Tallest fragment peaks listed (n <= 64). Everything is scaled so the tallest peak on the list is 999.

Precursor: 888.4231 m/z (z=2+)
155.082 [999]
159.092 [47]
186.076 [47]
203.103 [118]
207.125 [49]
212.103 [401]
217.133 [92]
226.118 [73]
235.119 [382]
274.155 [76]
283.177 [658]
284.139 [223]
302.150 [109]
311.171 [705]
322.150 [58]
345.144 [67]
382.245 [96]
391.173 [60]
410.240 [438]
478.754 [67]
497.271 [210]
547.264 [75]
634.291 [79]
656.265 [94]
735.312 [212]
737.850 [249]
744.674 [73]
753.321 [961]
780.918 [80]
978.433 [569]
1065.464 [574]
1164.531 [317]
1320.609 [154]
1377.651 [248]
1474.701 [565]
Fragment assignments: y2 +YY (345.144) | y5 +HSS (656.265) | y6 +P (753.321) | y8 +PQ (978.433) | y9 +S (1065.464) | y10 +V (1164.531) | y12 +GV (1320.609) | y13 +G (1377.651) | y14 +P (1474.701) | y14^2 (737.850) | b2 +GP (155.082) | b3 +F (302.150) | y6-H2O (735.312) | b3-H2O (284.139) | a3 (274.155) | int PH-CO (207.125) | int PGG (212.103) | int PQ (226.118) | int PH (235.119) | int PGGV (311.171) | int PHS (322.150) | int PGGVV (410.240) | int PGGVVS (497.271) | int PQPHS (547.264) | int PQPHSS (634.291)
What it could be:
* GPFPGGVVSPQPHSSYY | 99%
Explained intensity: 86% | Backbone bonds with an ion: 10 of 16 | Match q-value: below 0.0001 | Measured neutral mass: 1774.832 Da

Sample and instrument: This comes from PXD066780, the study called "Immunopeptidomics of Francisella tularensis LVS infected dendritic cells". The study identifies MHC class II peptides from Francisella tularensis presented by mouse bone marrow-derived dendritic cells infected with the LVS strain or its dsbA deletion mutant, with lipopolysaccharide-stimulated uninfected cells as controls. It also compares the proteomes of in vitro cultured LVS and LVS dsbA mutant bacteria by label-free quantitation. Take into account that no protease digestion was applied to these peptides. Analysis was carried out on Q Exactive.